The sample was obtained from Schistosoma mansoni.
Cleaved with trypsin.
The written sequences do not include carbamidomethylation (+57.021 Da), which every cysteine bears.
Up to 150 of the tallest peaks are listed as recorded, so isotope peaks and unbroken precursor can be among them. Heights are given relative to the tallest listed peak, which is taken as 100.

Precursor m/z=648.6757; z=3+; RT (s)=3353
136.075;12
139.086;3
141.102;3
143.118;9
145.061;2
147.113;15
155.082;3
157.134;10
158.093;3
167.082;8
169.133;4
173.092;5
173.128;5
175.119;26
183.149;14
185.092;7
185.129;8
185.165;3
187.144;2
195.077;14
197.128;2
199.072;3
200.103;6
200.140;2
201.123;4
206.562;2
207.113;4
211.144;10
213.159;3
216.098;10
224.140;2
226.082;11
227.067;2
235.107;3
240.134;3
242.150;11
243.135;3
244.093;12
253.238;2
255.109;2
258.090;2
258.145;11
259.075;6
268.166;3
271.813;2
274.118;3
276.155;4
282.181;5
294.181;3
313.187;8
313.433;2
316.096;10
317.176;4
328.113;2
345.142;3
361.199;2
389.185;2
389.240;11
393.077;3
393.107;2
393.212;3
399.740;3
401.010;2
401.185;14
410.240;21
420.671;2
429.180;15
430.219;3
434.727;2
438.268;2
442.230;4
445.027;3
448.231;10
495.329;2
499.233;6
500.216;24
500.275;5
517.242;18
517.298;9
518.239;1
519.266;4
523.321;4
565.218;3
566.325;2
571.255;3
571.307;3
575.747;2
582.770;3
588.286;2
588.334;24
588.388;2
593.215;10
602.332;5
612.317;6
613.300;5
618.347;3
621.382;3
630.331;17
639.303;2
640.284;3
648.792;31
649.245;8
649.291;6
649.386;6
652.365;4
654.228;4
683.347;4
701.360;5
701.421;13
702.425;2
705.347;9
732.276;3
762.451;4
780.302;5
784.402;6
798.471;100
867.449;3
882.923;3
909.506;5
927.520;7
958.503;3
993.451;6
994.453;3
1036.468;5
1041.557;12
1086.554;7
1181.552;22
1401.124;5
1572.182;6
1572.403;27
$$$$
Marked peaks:
| m/z | ion |
|---|---|
| 147.113 | y1 +K |
| 276.155 | y2 +E |
| 389.240 | y3 +L |
| 517.298 | y4 +Q |
| 588.334 | y5 +A |
| 701.421 | y6 +L |
| 798.471 | y7 +P |
| 399.740 | y7^2 |
| 927.520 | y8 +E |
| 1041.557 | y9 +N |
| 517.242 | b5 |
| 630.331 | b6 +L |
| 701.360 | b7 +A |
| 258.145 | y2-H2O |
| 500.275 | y4-NH3 |
| 571.307 | y5-NH3 |
| 909.506 | y8-H2O |
| 258.090 | b2-H2O |
| 259.075 | b2-NH3 |
| 316.096 | b3-NH3 |
| 429.180 | b4-NH3 |
| 499.233 | b5-H2O |
| 500.216 | b5-NH3 |
| 612.317 | b6-H2O |
| 613.300 | b6-NH3 |
| 784.402 | b8-H2O |
| 602.332 | a6 |
| 155.082 | internal AT-H2O |
| 157.134 | internal IA-CO |
| 173.092 | internal AT |
| 183.149 | internal PL-CO |
| 185.129 | internal IA |
| 200.103 | internal AQ |
| 211.144 | internal PL |
| 216.098 | internal TN |
| 226.082 | internal NE-H2O |
| 242.150 | internal QL |
| 243.135 | internal LE |
| 244.093 | internal NE |
| 282.181 | internal PLA |
| 313.187 | internal LAQ |
| 345.142 | internal TNE |
| 389.185 | internal M(+15.99)GIA |
| 410.240 | internal PLAQ |
| 442.230 | internal AQLE |
| 523.321 | internal PLAQL |
| 652.365 | internal PLAQLE |
| 702.425 | y6 13C |
Candidates:
1. QM(+15.99)GIALATTNEPLAQLEK, 99%
Modifications: oxidation on M2
Chemical formula: C83H142N22O29S
Calculated monoisotopic mass: 1943.0034 Da
Error: +1.0 ppm
Matched intensity: 55%
Bond coverage: 12 of 17
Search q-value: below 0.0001
Measured neutral mass: 1943.005 Da
Stretches of unproven order: Q1-A5